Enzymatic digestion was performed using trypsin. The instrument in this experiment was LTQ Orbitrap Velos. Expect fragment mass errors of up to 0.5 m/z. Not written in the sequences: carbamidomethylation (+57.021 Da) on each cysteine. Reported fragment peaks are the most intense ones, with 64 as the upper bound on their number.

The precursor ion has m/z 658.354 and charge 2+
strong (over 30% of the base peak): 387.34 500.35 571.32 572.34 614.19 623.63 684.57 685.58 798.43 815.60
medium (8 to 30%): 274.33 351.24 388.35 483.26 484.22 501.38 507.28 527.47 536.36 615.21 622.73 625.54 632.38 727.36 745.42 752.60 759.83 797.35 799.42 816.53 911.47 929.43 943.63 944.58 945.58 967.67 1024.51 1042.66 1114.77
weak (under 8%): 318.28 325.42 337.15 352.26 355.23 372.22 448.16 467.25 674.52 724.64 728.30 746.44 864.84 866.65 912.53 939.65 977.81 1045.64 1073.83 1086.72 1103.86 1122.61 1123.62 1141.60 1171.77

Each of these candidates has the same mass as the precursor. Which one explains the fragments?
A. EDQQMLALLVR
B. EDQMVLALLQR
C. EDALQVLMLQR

A, namely EDQQMLALLVR. Matched b and y ions by option: 13 for A, 3 for B and 4 for C.

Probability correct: 0.99
Annotation:
- y5, 571.32
- y6, 684.57
- y4, 500.35
- b7-H2O, 798.43
- b5-H2O, 614.19
- y3, 387.34
- y7, 815.60
- y5 M+1, 572.34
- y6 M+1, 685.58
- b6-H2O, 727.36
- b8-H2O, 911.47
- b4-H2O, 483.26
- b6, 745.42
- y8, 943.63
- b8, 929.43
- b9, 1042.66
- y9++, 536.36
- b9-H2O, 1024.51
- b5-H2O M+1, 615.21
- y3 M+1, 388.35
- y2, 274.33
- b5, 632.38
- y8 M+1, 944.58
- b3-H2O, 355.23
- b10-H2O, 1123.62
- b6 M+1, 746.44
- b10, 1141.60